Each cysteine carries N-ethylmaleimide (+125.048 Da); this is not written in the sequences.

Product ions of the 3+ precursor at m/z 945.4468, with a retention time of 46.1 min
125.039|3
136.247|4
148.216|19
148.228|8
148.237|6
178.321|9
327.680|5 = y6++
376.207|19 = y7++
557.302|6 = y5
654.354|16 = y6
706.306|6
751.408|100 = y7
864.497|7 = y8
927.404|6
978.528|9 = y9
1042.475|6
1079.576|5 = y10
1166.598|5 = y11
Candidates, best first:
#1 QGQSEANGPTGANGAAADASTNLPPPDVAR: 0.60

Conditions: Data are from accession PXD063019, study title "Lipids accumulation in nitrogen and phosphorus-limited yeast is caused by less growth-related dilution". The study covers Yarrowia lipolytica and Rhodotorula toruloides. Recorded for this sample: strain: IFO0880; material: cells; method: label-free data-dependent acquisition, Orbitrap Fusion Lumos. Proteins were proteolysed with trypsin. Fragmented by HCD.